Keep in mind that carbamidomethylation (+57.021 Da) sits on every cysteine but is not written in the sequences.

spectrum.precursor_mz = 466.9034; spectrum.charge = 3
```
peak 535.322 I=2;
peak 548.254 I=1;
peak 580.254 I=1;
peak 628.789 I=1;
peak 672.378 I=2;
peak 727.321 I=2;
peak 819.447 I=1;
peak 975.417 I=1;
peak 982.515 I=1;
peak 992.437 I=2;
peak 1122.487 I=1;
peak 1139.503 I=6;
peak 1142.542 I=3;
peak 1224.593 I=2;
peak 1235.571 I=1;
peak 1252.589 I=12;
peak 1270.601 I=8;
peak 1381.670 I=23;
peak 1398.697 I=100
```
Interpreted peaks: [(1398.697, "precursor"), (1252.589, "b9"), (1270.601, "y9"), (1139.503, "b8"), (1142.542, "y8"), (992.437, "b7"), (672.378, "y5"), (727.321, "b5"), (1224.593, "a9"), (535.322, "y4"), (819.447, "y6"), (580.254, "b4"), (1235.571, "b9-NH3"), (975.417, "b7-NH3"), (1122.487, "b8-NH3"), (982.515, "y7")]
Ranked matches:
1) KQCYFHQFLK [near certain]
Modified residues: only the fixed ones
Chemical formula: C66H95N17O15S
Precursor error: -2.2 ppm
Intensity explained: 85%
Bond coverage: 9 of 9
Source protein: Amino acid transporter heavy chain SLC3A1 (Slc3a1, Q91WV7)
Position in protein: 270-279
Species: Mus musculus

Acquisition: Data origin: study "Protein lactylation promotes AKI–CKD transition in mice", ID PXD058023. Species of origin: Mus musculus. The sample: material: kidney. Proteins were cut into peptides with trypsin. Instrument: timsTOF Pro. These are deconvoluted peaks, so an ion of higher charge, the precursor included, can appear at its 1+ m/z.